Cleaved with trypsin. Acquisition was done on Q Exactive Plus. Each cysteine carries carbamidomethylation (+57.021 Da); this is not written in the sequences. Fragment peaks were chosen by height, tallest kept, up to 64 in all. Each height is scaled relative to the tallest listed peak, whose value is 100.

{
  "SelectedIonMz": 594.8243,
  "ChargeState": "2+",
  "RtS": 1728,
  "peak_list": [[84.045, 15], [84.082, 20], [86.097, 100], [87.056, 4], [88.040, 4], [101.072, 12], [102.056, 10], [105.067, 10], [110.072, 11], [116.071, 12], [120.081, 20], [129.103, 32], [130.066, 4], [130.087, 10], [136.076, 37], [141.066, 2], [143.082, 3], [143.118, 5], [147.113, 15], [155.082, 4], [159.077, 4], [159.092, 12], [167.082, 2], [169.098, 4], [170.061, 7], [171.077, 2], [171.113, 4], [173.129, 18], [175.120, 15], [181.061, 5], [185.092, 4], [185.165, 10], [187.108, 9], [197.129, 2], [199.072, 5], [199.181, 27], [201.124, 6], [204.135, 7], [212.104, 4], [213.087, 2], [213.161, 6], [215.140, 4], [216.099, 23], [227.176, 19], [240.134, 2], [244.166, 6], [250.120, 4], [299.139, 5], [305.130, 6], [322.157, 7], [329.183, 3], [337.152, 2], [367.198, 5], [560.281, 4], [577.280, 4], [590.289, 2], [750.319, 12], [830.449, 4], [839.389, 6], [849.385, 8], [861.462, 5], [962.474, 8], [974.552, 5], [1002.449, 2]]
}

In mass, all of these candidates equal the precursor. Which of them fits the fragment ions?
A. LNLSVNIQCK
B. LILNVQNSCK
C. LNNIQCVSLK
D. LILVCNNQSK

D. b and y ions matched: 1 for A, 4 for B, 1 for C and 6 for D.

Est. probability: 99%
Peak annotations: imm. Q-NH3 (84.045) | imm. K-NH3 (84.082) | imm. L/I (86.097) | imm. N (87.056) | imm. Q (101.072) | y1-H2O+ (129.103) | y1-NH3+ (130.087) | y1+ (147.113) | a2+ (199.181) | b2+ (227.176) | y5+ (590.289) | y6+ (750.319) | y7+ (849.385) | y8+ (962.474)